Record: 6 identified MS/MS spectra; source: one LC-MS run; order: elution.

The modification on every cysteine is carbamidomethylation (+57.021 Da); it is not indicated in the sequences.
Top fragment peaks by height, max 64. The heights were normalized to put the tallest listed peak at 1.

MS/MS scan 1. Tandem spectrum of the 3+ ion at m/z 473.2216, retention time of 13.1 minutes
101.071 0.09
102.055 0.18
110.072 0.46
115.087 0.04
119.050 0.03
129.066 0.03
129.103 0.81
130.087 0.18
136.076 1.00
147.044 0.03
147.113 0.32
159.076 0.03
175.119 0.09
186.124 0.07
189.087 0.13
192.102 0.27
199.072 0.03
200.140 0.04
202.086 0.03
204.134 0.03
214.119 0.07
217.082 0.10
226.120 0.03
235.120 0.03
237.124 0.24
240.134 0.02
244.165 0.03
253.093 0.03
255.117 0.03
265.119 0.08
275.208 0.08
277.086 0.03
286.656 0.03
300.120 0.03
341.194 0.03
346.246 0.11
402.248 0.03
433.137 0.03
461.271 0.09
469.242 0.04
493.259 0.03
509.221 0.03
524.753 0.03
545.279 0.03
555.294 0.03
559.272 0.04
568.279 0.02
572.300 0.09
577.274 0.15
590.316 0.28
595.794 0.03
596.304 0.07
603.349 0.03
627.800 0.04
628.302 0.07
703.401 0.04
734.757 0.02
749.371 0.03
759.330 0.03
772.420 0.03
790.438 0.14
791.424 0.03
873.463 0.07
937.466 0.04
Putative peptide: YTSEM[+15.9949]SIEDAKK (prob. 0.99)
Mods: oxidation on M5
Formula: C59H96N14O24S
Observed mass: 1416.643 Da
Marked peaks:
imm(E) 102.055
y1-H2O 129.103
y1-NH3 130.087
imm(Y) 136.076
y1 147.113
internal-TS 189.087
internal-SE-H2O 199.072
internal-AK 200.140
internal-SE 217.082
a2 237.124
b2 265.119
y2 275.208
internal-EM[+15.9949] 277.086
y5-H2O++ 286.656
y3 346.246
y4 461.271
y8++ 469.242
y9-H2O++ 524.753
y10-CH4SO++ 545.279
y5-H2O 572.300
y10++ 577.274
y5 590.316
y11-CH4SO++ 595.794
y11++ 627.800
y6 703.401
y7-H2O 772.420
y7 790.438
y8-CH4SO 873.463
y8 937.466

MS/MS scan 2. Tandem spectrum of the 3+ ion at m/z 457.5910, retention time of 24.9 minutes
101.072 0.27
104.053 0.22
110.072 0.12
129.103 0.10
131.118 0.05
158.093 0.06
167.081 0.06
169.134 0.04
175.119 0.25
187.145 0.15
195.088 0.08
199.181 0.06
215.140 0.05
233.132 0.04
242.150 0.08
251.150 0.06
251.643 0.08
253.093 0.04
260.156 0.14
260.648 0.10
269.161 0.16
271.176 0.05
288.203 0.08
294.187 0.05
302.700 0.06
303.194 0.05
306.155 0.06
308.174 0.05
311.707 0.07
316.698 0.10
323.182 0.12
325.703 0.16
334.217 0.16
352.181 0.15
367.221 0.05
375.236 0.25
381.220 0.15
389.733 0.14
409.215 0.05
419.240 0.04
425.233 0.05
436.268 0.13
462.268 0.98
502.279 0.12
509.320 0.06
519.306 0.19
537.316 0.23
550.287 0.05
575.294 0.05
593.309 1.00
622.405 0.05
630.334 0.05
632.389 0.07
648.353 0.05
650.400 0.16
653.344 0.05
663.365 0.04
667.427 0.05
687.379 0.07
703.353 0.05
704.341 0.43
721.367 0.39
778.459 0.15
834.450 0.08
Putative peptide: KGHLTLQMSSLR (prob. 0.99)
Mods: none
Formula: C58H103N19O17S
Observed mass: 1369.751 Da
Marked peaks:
imm(Q) 101.072
imm(M) 104.053
imm(H) 110.072
y1-NH3 158.093
y1 175.119
internal-LT-CO 187.145
internal-GH 195.088
internal-LT 215.140
internal-LQ 242.150
internal-HL 251.150
b5-H2O++ 260.156
b5-NH3++ 260.648
b5++ 269.161
y2-NH3 271.176
y2 288.203
b3-NH3 306.155
internal-GHL 308.174
b6-H2O++ 316.698
b3 323.182
b6++ 325.703
y6-H2O++ 352.181
y3 375.236
b7-NH3++ 381.220
b7++ 389.733
y7-NH3++ 409.215
b4-NH3 419.240
b4 436.268
y4 462.268
a5 509.320
b5-H2O 519.306
b5 537.316
y5-H2O 575.294
y5 593.309
a6 622.405
b6-H2O 632.389
b6 650.400
y6-H2O 703.353
y6-NH3 704.341
y6 721.367
b7 778.459
y7 834.450

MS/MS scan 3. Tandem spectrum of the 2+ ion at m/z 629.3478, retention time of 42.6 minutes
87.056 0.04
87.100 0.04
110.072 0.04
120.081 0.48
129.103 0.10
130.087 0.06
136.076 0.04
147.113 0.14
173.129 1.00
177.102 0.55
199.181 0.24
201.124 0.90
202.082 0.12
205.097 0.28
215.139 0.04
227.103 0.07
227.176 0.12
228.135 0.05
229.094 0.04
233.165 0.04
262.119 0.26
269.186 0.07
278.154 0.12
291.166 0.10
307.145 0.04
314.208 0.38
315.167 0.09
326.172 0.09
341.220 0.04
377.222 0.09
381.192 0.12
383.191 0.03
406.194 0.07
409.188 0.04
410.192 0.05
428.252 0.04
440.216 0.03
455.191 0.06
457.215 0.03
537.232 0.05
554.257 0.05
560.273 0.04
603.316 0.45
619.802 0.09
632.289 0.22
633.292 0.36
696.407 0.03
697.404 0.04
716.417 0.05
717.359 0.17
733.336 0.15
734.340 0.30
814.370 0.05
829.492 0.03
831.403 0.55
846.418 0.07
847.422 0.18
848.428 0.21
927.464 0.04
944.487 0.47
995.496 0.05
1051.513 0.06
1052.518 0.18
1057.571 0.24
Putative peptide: SLLLNNPEVMK (prob. 0.99)
Mods: none
Formula: C55H96N14O17S
Observed mass: 1256.681 Da
Marked peaks:
imm(N) 87.056
y1-H2O 129.103
y1-NH3 130.087
y1 147.113
a2 173.129
internal-LL-CO 199.181
b2 201.124
internal-PE 227.103
internal-LL 227.176
internal-LN 228.135
internal-NN 229.094
y2 278.154
b3 314.208
internal-PEV 326.172
internal-LLN 341.220
y3 377.222
internal-NPEV 440.216
internal-NNPE 455.191
internal-PEVM 457.215
y5 603.316
y6 717.359
y7-NH3 814.370
y7 831.403
y8-NH3 927.464
y8 944.487
y9 1057.571
Probable co-eluting peptide: GFGFITPEDGSK, 2+, precursor 627.80. Ions: b2 205.097, b3 262.119, y3 291.166, y4 406.194, b4 409.188, y6 632.289, y7 733.336, y8 846.418

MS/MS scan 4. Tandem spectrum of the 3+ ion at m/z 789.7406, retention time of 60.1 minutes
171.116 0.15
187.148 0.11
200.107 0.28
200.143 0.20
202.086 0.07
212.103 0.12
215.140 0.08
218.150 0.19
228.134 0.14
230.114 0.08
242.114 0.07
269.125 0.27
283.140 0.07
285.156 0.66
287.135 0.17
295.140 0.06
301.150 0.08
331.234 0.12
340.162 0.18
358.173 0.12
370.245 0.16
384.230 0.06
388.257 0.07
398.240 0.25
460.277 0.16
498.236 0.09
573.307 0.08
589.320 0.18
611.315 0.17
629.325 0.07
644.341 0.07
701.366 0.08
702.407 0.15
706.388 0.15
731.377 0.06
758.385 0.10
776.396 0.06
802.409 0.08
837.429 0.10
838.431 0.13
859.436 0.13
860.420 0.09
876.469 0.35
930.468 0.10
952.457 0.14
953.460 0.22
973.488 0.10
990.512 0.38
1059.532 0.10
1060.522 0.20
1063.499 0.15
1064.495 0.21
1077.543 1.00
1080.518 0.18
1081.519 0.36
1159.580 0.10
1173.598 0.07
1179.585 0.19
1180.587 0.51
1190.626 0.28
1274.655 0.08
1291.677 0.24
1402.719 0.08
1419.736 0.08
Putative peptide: GAASAGTLFTAQTLSNSSLEEIAK (prob. 0.99)
Mods: none
Formula: C101H167N27O38
Observed mass: 2366.200 Da
Marked peaks:
internal-TL-CO 187.148
internal-AQ 200.107
y2-H2O 200.143
internal-SN 202.086
internal-QT-H2O 212.103
internal-TL 215.140
y2 218.150
internal-QT 230.114
b4-H2O 269.125
internal-TAQ-H2O 283.140
b4 287.135
internal-TAQ 301.150
y3 331.234
b5-H2O 340.162
b5 358.173
y4 460.277
b7-H2O 498.236
y5 589.320
b8-H2O 611.315
b8 629.325
y13-H2O++ 701.366
y6 702.407
b9-H2O 758.385
b9 776.396
b10-H2O 859.436
y8 876.469
b11-H2O 930.468
y9-NH3 973.488
y9 990.512
y10-NH3 1060.522
y10 1077.543
b13-H2O 1159.580
y11-NH3 1173.598
y11 1190.626
y12-NH3 1274.655
y12 1291.677
y13-NH3 1402.719
y13 1419.736
Probable co-eluting peptide: GINIVQDMGGGFLQK, 2+, precursor 788.91. Ions: b2 171.116, b3 285.156, y3 388.257, b4 398.240, y7 706.388, y8 837.429, y9 952.457, y10 1080.518, y11 1179.585

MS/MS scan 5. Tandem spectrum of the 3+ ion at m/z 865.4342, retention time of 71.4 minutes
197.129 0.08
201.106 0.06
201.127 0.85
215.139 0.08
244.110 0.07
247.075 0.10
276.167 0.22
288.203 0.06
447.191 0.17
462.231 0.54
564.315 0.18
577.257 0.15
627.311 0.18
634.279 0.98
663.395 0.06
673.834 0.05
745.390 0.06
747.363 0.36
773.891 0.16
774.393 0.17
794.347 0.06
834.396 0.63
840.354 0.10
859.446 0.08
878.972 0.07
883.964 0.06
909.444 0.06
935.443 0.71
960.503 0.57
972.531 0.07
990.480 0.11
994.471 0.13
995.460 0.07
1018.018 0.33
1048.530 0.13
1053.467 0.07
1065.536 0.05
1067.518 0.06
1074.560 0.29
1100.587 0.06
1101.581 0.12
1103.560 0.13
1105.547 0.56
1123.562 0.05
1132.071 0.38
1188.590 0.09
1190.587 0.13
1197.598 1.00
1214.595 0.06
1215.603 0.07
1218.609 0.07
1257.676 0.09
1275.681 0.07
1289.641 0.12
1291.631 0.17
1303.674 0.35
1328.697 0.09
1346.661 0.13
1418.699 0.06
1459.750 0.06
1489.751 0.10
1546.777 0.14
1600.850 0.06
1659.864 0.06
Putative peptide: TVMDIDYRPVLWGLTSLGDGETR (prob. 0.99)
Mods: none
Formula: C114H180N30O37S
Observed mass: 2593.281 Da
Marked peaks:
internal-PV 197.129
internal-SL 201.127
internal-LT 215.139
internal-WG 244.110
internal-MD 247.075
y2 276.167
b4 447.191
y4 462.231
y5 577.257
y6 634.279
y7 747.363
b13++ 773.891
b13++ M+1 774.393
y8 834.396
y16++ 878.972
y9 935.443
y17++ 960.503
b8 994.471
b8 M+1 995.460
y18++ 1018.018
y10 1048.530
y19++ 1074.560
y11 1105.547
y20-NH3++ 1123.562
y20++ 1132.071
y21-H2O++ 1188.590
b10 1190.587
y21++ 1197.598
a11 1275.681
y12 1291.631
b11 1303.674
b12 1489.751
b13 1546.777
b14 1659.864

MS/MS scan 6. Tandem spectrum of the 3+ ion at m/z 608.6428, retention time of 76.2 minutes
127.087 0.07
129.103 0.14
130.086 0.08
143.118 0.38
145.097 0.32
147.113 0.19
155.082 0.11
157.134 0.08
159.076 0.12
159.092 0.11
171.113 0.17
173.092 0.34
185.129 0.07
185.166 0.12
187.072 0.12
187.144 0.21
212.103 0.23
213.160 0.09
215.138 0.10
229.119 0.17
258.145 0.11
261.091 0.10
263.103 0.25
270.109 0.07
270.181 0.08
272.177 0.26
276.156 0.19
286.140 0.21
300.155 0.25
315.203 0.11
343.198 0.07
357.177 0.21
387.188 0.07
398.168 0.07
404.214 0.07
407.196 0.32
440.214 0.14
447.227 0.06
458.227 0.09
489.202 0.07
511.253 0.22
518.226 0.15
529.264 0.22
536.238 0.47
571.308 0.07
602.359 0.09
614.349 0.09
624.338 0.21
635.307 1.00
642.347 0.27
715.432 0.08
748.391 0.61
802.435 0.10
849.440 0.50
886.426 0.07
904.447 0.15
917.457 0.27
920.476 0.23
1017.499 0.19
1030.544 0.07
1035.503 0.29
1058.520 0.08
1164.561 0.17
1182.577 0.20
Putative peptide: ATGIDALFDATLVEMEK (prob. 0.99)
Mods: none
Formula: C80H130N18O28S
Observed mass: 1822.907 Da
Marked peaks:
y1-H2O 129.103
y1-NH3 130.086
internal-GI-CO 143.118
a2 145.097
y1 147.113
b2-H2O 155.082
internal-AL-CO 157.134
internal-TG 159.076
internal-GI 171.113
b2 173.092
internal-AL 185.129
internal-LV-CO 185.166
internal-DA 187.072
internal-TL-CO 187.144
b3-H2O 212.103
internal-LV 213.160
internal-TL 215.138
internal-ID 229.119
y2-H2O 258.145
internal-EM 261.091
internal-FD 263.103
y2 276.156
internal-GID 286.140
internal-IDA 300.155
a4 315.203
b4 343.198
internal-GIDA 357.177
internal-TGID 387.188
y3 407.196
b5-H2O 440.214
internal-DALF 447.227
b5 458.227
internal-VEME 489.202
b6-H2O 511.253
y4-H2O 518.226
b6 529.264
y4 536.238
a7 614.349
b7-H2O 624.338
y5 635.307
b7 642.347
y6 748.391
y7 849.440
b9-H2O 886.426
b9 904.447
y8 920.476
y9-H2O 1017.499
y9 1035.503
b11-H2O 1058.520
y10-H2O 1164.561
y10 1182.577

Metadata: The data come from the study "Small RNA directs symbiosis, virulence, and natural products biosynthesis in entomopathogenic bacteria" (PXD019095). Source species: Photorhabdus laumondii. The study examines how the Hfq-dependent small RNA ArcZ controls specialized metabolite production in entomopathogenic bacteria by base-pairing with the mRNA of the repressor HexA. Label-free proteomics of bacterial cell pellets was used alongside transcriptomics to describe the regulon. Protein digestion was performed with trypsin. The instrument was Q Exactive.